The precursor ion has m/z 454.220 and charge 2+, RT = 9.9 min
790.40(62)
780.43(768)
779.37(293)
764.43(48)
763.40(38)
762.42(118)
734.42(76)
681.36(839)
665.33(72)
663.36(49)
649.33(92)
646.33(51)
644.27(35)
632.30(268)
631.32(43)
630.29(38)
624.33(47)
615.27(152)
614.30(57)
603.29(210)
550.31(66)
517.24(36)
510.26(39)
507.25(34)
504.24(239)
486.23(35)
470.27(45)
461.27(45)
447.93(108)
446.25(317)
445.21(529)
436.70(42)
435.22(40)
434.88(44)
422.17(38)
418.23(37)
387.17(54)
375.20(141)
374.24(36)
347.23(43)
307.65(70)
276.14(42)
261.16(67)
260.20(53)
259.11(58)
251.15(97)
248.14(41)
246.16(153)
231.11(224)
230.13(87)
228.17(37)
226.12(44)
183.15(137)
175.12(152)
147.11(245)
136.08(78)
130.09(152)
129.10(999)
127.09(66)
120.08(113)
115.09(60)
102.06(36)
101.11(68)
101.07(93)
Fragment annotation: 175.12 [y1]; 246.16 [y2]; 375.20 [y3]; 504.24 [y4]; 632.30 [y5]; 779.37 [y6]; 276.14 [b2]; 486.23 [y4-H2O]; 614.30 [y5-H2O]; 615.27 [y5-NH3]; 307.65 [y5-H2O²⁺]; 259.11 [b2-NH3]; 387.17 [b3-NH3]; 644.27 [b5-H2O]; 101.07 [a1]; 248.14 [a2]; 445.21 [prec-H2O²⁺]; 102.06 [imm E]; 120.08 [imm F]
Leading candidate: QFQEEAR (99%)
Elemental formula: C38H58N12O14
Bonds covered: 6 of 6
Precursor neutral mass: 906.425 Da
Residues whose order the peaks leave open: none
Likely interfering peptide: KVGYNSLK, 2+, precursor 454.76. Ions: 147.11 [y1]; 228.17 [b2]; 260.20 [y2]; 347.23 [y3]; 461.27 [y4]; 624.33 [y5]; 681.36 [y6]; 780.43 [y7]

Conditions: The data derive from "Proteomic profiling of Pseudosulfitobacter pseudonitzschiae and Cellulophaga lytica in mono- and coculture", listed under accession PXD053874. Species listed for the study: Cellulophaga lytica and Pseudosulfitobacter pseudonitzschiae. Recorded for this sample: material: cells from agar colonies; medium: RMAR agar (1.2% agar). The proteins were cleaved with trypsin. Run on Orbitrap Exploris 480, fragmented with HCD.